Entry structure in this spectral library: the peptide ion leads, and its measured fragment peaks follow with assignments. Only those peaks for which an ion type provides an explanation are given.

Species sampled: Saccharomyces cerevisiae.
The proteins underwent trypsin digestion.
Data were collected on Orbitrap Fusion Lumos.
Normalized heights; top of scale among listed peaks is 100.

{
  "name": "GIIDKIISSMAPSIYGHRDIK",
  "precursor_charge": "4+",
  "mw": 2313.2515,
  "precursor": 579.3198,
  "mz_values": [1185.635,927.549,894.977,894.475,888.469,837.934,781.392,737.877,715.389,694.361,640.402,628.840,593.322,470.297,395.884,357.213,260.197],
  "intensity_values": [16.3,15.1,25.7,20.6,16.2,48.5,54.8,26.6,43.2,14.7,25.0,45.7,100.0,16.2,13.5,12.2,19.9],
  "ann": ["y10","b9","y16++ iso1","y16++","y7","y15++","y14++","y13++","y19+++","y12++","b6","y11++","y10++","int(IIDK)","y10+++","y3-H2O","y2"]
}
P(correct): 99%